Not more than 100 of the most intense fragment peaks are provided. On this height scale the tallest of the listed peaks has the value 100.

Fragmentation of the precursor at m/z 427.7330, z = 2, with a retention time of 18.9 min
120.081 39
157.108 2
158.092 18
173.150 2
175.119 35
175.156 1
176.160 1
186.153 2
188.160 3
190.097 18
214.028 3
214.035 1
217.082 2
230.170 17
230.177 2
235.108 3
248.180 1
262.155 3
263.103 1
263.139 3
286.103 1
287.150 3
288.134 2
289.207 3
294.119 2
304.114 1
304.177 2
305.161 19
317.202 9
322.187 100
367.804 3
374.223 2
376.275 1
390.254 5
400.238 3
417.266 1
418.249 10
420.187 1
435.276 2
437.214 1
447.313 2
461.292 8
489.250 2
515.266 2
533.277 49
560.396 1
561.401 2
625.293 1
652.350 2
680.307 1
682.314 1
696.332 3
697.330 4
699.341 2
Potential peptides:
1) RFAASFR (prob. 0.65)
2) another sequence or form (prob. 0.35)
Precursor neutral mass: 853.451 Da
Peak assignments: 322.187 y2+, 533.277 b5+, 120.081 imm(F), 175.119 y1+, 305.161 y2-NH3+, 158.092 y1-NH3+, 287.150 b2-NH3+, 235.108 int SF, 157.108 y1-H2O+, 515.266 b5-H2O+, 304.177 b2+

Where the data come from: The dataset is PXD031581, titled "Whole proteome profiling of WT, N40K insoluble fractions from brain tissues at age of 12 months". The sample is from Mus musculus. Sample conditions: run type: fraction series; material: hippocampus; time: 12 months of age; extract: RIPA-insoluble fraction (8 M urea, 2% SDS); tmt mix: wild type and N40K transgenic; fraction: 29. The digest was prepared with trypsin. Run on Q Exactive HF, fragmented with HCD.